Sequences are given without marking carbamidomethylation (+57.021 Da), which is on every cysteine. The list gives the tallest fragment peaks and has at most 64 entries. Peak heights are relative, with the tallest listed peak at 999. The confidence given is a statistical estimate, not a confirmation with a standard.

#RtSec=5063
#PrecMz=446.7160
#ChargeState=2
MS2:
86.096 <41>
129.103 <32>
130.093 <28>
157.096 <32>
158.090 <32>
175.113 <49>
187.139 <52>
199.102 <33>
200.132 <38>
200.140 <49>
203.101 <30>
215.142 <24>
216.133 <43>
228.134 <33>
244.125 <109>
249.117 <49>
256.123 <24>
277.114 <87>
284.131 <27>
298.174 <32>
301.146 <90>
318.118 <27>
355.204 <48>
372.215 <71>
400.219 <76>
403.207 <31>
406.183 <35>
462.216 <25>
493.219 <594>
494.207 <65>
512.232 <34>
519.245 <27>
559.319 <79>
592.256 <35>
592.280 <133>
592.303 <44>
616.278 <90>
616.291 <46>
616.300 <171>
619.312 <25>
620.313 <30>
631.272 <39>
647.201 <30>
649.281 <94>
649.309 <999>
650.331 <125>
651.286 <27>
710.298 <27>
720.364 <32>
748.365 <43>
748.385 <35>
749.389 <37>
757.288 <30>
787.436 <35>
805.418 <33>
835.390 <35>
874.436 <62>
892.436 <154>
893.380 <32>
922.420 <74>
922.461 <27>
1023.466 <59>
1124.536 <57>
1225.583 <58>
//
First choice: SGVGVSACR 99%
Mods: only the fixed ones
Monoisotopic mass: 891.4233 Da
Intensity explained: 51%
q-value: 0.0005
Source protein: DUF374 domain-containing protein (F7218_00835, A0A7K1NYG4)
Species: Helicobacter pylori
Measured neutral mass: 891.417 Da
Ions assigned: 129.10 is GV-CO internal, 157.10 is GV internal, 158.09 is y1-NH3, 216.13 is a3, 244.13 is b3, 301.15 is b4, 318.12 is y2-NH3, 400.22 is b5, 403.21 is y8++, 406.18 is y3, 493.22 is y4, 592.28 is y5, 649.31 is y6, 748.39 is y7, 892.44 is precursor

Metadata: Experimental condition: organism: Helicobacter pylori. The peptides come from proteins digested with trypsin.